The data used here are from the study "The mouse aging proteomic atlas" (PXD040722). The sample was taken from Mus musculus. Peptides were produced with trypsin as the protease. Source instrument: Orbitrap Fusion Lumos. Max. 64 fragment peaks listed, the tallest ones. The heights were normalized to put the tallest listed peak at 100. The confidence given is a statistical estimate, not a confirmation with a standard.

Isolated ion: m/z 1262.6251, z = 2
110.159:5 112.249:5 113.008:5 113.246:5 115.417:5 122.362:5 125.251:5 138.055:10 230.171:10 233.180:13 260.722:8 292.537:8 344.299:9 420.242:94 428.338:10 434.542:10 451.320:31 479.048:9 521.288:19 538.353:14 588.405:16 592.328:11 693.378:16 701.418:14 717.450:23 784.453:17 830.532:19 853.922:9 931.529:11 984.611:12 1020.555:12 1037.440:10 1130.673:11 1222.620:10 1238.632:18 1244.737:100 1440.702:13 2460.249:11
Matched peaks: 451.320 [y1+], 538.353 [y2+], 701.418 [y3+], 420.242 [b1+], 521.288 [b2+], 592.328 [b3+], 693.378 [b4+], 1020.555 [b7+], 1222.620 [b9+], 784.453 [y4-CH4SO+], 931.529 [y5-CH4SO+], 1440.702 [y10-CH4SO+]
Peptide call: (tmtpro)-N(deam)TATVLDSDGSYFM(ox)YSK(tmtpro), 99%
Modified residues: a TMTpro tag on the N-terminus, deamidation on N1, oxidation on M14 and a TMTpro tag on K17
Mass error: +0.8 ppm
Observed mass: 2523.236 Da
Order not shown by the fragments: V5-D7, S8-D9, G10-M14